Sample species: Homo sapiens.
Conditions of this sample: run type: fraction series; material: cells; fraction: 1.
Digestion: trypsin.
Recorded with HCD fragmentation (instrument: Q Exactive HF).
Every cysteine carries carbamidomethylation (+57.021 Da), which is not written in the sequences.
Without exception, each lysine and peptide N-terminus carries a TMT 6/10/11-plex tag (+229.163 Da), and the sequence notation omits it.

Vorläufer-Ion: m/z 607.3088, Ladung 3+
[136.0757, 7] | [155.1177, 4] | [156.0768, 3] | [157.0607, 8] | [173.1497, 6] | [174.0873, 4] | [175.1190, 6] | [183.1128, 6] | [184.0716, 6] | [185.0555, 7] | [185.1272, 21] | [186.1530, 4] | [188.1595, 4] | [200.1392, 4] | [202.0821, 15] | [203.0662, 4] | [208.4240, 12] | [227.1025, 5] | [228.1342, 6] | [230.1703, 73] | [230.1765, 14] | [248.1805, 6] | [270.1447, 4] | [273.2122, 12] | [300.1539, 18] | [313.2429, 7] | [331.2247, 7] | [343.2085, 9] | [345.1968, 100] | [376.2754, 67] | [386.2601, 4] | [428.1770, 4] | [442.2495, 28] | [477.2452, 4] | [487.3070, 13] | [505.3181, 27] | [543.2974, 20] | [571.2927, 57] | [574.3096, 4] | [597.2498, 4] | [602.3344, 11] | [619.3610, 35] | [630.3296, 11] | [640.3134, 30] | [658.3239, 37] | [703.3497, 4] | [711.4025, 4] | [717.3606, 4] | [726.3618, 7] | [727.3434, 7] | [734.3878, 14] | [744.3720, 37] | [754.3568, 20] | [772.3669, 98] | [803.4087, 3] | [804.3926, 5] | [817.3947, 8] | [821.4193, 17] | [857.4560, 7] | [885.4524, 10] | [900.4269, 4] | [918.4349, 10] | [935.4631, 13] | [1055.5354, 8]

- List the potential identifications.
  1. DPESNINSDNEK (firm)

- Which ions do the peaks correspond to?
  376.2754 y1, 505.3181 y2, 619.3610 y3, 734.3878 y4, 821.4193 y5, 935.4631 y6, 345.1968 b1, 442.2495 b2, 571.2927 b3, 658.3239 b4, 772.3669 b5, 885.4524 b6, 487.3070 y2-H2O, 602.3344 y3-NH3, 717.3606 y4-NH3, 803.4087 y5-H2O, 804.3926 y5-NH3, 918.4349 y6-NH3, 640.3134 b4-H2O, 754.3568 b5-H2O, 543.2974 a3, 630.3296 a4, 744.3720 a5, 857.4560 a6, 174.0873 int. SN-CO, 184.0716 int. SN-H2O, 185.0555 int. SD-H2O, 200.1392 int. NI-CO, 202.0821 int. SN, 203.0662 int. SD, 227.1025 int. PE, 228.1342 int. NI, 428.1770 int. PESN, 230.1703 tag ion